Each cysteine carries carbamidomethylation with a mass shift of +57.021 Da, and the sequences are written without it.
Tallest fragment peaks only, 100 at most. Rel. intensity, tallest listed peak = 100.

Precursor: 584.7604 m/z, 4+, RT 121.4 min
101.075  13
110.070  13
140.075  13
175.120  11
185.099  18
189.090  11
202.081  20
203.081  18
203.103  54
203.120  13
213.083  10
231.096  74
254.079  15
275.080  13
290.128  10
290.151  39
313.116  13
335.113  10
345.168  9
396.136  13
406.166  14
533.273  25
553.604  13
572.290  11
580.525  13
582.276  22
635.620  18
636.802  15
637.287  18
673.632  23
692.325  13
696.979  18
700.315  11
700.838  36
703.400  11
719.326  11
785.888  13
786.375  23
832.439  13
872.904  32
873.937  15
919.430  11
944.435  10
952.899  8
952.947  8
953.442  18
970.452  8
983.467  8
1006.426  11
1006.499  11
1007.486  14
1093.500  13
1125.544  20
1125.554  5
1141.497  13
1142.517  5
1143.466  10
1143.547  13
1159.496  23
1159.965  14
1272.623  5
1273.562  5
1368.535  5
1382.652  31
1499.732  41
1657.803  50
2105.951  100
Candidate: TESNCSSAVQEHSSEVAKDDR (confidence 0.99)
Modified residues: only the fixed ones
Chemical formula: C90H146N30O41S
Error: +6.1 ppm
Intensity explained: 68%
Bond coverage: 17 of 20
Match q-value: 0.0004
Source protein: MGC86492 protein (XB5768883.L, Q66IN5)
Position in protein: 111-131
Taxon: Xenopus laevis
Assignments: 2105.951 (y_19); 231.096 (b_2); 203.103 (a_2); 1657.803 (y_15); 1499.732 (y_13); 290.151 (y_2); 700.838 (y_12 2+); 872.904 (y_16 2+); 1382.652 (y_12-H2O); 533.273 (y_4); 673.632 (y_18 3+); 582.276 (y_16 3+); 1125.544 (y_10-H2O); 202.081 (internal SN); 953.442 (y_17 2+ M+1); 635.620 (y_17 3+); 636.802 (y_11 2+); 1143.547 (y_10); 275.080 (internal NC); 580.525 (precursor-NH3 4+); 785.888 (y_14 2+); 832.439 (y_7); 692.325 (y_12-NH3 2+); 101.075 (immonium Q); 110.070 (immonium H); 175.120 (y_1); 703.400 (y_6); 572.290 (y_10 2+); 700.315 (b_13-H2O 2+); 919.430 (y_8); 1006.499 (y_9); 213.083 (b_2-H2O); 290.128 (a_3); 944.435 (y_17-NH3 2+); 952.947 (y_17 2+); 1272.623 (y_11)

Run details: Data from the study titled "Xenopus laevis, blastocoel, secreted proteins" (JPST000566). Species: Xenopus laevis. Proteome analysis of blastocoel fluid from Xenopus laevis embryos to identify secreted proteins, using sensitive nanoLC-MS/MS with miniaturized spray columns. Digestion of the proteins employed trypsin.